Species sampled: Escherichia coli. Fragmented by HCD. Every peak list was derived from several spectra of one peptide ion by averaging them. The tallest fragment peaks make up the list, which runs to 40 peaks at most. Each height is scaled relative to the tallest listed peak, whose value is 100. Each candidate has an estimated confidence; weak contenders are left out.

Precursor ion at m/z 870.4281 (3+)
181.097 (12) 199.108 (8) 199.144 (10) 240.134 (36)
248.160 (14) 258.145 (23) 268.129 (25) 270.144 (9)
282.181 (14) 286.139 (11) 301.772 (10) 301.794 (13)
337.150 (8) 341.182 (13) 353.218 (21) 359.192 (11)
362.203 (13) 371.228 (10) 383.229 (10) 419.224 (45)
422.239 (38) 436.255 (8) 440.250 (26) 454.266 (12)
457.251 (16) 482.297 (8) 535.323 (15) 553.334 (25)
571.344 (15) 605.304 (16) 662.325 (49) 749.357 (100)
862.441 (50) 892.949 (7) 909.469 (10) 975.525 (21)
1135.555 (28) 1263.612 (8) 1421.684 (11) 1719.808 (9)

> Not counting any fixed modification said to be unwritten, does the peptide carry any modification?
Yes, the peptide carries carbamidomethylation on C17.

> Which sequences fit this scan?
VASISLPTSCASAGTQC[+57.0215]LISGWGNTK 99%

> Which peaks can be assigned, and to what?
248.160 y2, 362.203 y3, 419.224 y4, 605.304 y5, 662.325 y6, 749.357 y7, 862.441 y8, 975.525 y9, 1135.555 y10, 1263.612 y11, 1421.684 y13, 258.145 b3, 371.228 b4, 571.344 b6, 240.134 b3-H2O, 353.218 b4-H2O, 440.250 b5-H2O, 553.334 b6-H2O, 181.097 internal PT-H2O, 199.108 internal PT, 268.129 internal PTS-H2O, 286.139 internal PTS, 359.192 internal ASIS